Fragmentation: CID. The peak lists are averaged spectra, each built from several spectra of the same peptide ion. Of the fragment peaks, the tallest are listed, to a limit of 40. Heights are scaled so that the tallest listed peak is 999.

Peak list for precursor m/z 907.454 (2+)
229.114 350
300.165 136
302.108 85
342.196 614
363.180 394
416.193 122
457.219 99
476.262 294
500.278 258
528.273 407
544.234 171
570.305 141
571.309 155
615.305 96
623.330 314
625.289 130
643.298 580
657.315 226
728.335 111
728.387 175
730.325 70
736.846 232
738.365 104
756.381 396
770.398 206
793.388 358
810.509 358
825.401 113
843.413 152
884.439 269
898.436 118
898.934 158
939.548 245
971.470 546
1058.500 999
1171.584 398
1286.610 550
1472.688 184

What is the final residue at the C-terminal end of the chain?
Lysine (K).

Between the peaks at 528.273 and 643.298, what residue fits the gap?
A difference of 115.025 is observed; it matches aspartate (D), residue mass 115.027.

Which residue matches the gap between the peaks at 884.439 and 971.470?
The distance between the peaks is 87.031, which fits the residue mass of serine (S), 87.032.

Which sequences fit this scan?
VELWDLSSNFFLSEK (99%)

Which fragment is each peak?
b(2)	229.114
internal-LW	300.165
internal-WD	302.108
b(3)	342.196
y(3)	363.180
y(4)	476.262
a(4)	500.278
b(4)	528.273
internal-ELWD	544.234
a(5)	615.305
y(5)	623.330
b(5)-H2O	625.289
b(5)	643.298
y(12)-NH3(2+)	728.335
a(6)	728.387
y(12)(2+)	736.846
b(6)-H2O	738.365
b(6)	756.381
y(6)	770.398
y(13)(2+)	793.388
b(7)-H2O	825.401
b(7)	843.413
y(7)	884.439
precursor-H2O(2+)	898.436
precursor-NH3(2+)	898.934
y(8)	971.470
y(9)	1058.500
y(10)	1171.584
y(11)	1286.610
y(12)	1472.688

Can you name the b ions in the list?
b2, b3, b4, b5, b6 and b7.